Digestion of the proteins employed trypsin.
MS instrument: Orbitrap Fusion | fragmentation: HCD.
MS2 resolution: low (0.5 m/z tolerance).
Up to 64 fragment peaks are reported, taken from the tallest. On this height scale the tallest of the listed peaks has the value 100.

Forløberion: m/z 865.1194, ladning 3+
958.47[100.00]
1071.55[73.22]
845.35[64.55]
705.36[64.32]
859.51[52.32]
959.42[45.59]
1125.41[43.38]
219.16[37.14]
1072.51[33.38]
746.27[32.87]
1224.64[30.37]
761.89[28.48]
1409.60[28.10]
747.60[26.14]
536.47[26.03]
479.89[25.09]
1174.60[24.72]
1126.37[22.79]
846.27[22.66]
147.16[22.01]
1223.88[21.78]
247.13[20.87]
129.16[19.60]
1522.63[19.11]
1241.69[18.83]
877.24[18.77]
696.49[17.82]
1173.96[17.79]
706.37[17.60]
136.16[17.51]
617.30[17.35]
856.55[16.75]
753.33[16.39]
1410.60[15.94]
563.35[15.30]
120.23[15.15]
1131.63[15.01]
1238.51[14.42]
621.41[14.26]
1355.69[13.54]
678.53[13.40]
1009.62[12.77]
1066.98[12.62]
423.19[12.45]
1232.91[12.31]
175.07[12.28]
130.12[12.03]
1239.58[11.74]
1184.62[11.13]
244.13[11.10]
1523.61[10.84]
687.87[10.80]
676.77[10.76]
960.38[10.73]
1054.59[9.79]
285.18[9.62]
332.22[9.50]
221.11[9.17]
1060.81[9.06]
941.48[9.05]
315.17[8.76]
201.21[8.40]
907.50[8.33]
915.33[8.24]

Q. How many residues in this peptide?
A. Its length is 23 residues.

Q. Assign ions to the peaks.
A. 147.16: y1; 332.22: y3; 617.30: y5; 746.27: y6; 845.35: y7; 423.19: y7(2+); 958.47: y8; 479.89: y8(2+); 1071.55: y9; 536.47: y9(2+); 1184.62: y10; 1241.69: y11; 621.41: y11(2+); 1355.69: y12; 678.53: y12(2+); 1174.60: y21(2+); 247.13: b2; 1125.41: b10; 563.35: b10(2+); 1238.51: b11; 676.77: b12(2+); 1409.60: b13; 705.36: b13(2+); 1522.63: b14; 761.89: b14(2+); 1066.98: b19(2+); 1131.63: b20(2+); 315.17: y3-17; 941.48: y8-17; 1054.59: y9-17; 696.49: b13-18(2+); 219.16: a2; 1223.88: y22(2+) or b22(2+); 136.16: imm Y; 846.27: y7+i; 959.42: y8+i; 1072.51: y9+i; 1126.37: b10+i; 1239.58: b11+i; 1410.60: b13+i; 1523.61: b14+i

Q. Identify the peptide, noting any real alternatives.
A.
1) FVSNERGGYDINGLILVEREGQK (prob. 0.99)

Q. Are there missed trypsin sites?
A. Missed cleavage count: 2; located after R6 and R19.

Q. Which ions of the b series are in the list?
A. b2, b10, b11, b12, b13, b14, b19 and b20.